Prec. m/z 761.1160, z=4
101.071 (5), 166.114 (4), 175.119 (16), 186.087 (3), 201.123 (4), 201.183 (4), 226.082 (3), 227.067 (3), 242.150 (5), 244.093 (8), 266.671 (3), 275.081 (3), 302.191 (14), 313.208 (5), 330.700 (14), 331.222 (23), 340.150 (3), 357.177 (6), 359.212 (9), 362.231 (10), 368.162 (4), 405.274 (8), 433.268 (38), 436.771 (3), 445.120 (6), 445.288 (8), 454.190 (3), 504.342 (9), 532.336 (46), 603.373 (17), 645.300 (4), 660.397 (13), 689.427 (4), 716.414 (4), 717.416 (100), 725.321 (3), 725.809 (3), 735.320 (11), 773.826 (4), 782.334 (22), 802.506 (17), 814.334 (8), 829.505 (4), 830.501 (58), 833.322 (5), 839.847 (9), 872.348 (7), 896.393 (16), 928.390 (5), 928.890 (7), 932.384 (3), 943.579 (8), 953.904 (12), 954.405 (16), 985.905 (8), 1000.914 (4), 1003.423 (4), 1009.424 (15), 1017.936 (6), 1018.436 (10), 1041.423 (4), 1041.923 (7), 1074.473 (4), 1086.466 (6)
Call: (itraq8)-GAVAGGLIQDLDNC(cam)SVM(ox)AVDC(cam)EDRR, probability 0.99
Modified residues: an iTRAQ 8-plex tag on the N-terminus, carbamidomethylation on C14, oxidation on M17 and carbamidomethylation on C21
Elemental formula: C115[13C]7H205N38[15N]O45S3
Monoisotopic mass: 3040.4319 Da
Mass error: +1.0 ppm
Explained intensity: 77%
Bond coverage: 14 of 24
Residues whose order the peaks leave open: L11-D12, N13-D20, C21-D23
Peaks accounted for:
717.416,b6
830.501,b7
532.336,b3
433.268,b2
331.222,y2
782.334,y13-CH4SO 2+
603.373,b4
802.506,a7
175.119,y1
954.405,y16-CH4SO 2+ M+1
896.393,y15-CH4SO 2+
660.397,b5
953.904,y16-CH4SO 2+
735.320,y5
362.231,b1
504.342,a3
244.093,int(QD)
405.274,a2
814.334,y13 2+
985.905,y16 2+
943.579,b8
928.890,y15 2+ M+1
1041.923,y17-NH3 2+ M+1
357.177,int(IQD)
101.071,immonium Q
313.208,y2-H2O
833.322,y6-NH3
242.150,int(IQ)
928.390,y15 2+
1041.423,y17-NH3 2+
368.162,y5 2+
689.427,a6
1003.423,y8-NH3
166.114,y2 2+
186.087,int(AGG)
275.081,int(NC(cam))
932.384,y7-NH3

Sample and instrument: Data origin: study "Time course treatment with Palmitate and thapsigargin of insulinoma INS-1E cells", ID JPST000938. The origin of the sample is Rattus rattus. Recorded for this sample: material: INS-1E insulinoma cells; strain: INS-1E. Proteins were subjected to digestion with trypsin. MS instrument: LTQ Orbitrap Velos | fragmentation: HCD.